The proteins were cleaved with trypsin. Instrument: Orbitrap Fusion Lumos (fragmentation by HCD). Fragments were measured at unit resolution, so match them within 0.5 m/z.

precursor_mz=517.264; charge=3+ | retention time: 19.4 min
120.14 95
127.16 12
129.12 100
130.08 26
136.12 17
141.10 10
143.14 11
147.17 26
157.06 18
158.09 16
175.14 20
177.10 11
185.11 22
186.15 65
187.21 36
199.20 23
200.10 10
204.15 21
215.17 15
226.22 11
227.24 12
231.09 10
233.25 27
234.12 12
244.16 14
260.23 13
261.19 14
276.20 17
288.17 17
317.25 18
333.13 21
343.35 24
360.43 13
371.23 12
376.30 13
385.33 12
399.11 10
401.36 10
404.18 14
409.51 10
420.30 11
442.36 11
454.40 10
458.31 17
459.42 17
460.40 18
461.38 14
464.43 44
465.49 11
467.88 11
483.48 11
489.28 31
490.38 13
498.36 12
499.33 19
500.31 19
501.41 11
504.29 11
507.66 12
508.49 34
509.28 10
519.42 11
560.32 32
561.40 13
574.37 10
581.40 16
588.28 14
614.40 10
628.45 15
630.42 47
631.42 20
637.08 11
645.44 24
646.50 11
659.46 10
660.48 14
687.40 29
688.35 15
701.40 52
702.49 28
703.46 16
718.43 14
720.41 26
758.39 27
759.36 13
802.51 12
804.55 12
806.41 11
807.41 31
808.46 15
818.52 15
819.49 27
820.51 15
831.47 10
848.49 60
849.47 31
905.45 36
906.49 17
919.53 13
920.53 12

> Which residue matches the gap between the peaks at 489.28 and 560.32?
Spacing 71.04 -> alanine (A), residue mass 71.04.

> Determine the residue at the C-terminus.
Lysine, written K.

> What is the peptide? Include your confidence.
FLKAQNQC(+57.02)AGDLGK - 99%

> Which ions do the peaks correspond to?
immonium F	120.14
y(1)-H2O	129.12
y(1)	147.17
y(2)-H2O	186.15
y(2)	204.15
a(2)	233.25
b(2)	261.19
y(3)	317.25
b(4)-H2O	442.36
b(4)	460.40
y(5)	489.28
y(5) 13C	490.38
y(6)	560.32
y(6) 13C	561.40
y(11)++	581.40
y(12)++	645.44
y(7)	720.41
y(8)	848.49
y(8) 13C	849.47

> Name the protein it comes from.
F5/8 type C domain-containing protein (A0A913X3S5), residues 71 to 84; it is shared, with other genes numbering 1.

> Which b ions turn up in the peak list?
b2 and b4.

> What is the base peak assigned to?
The signal at m/z 129.12 is annotated y(1)-H2O: the last residue (K), charge 1+ after loss of water.

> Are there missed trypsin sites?
Number missed: 1, directly after K3.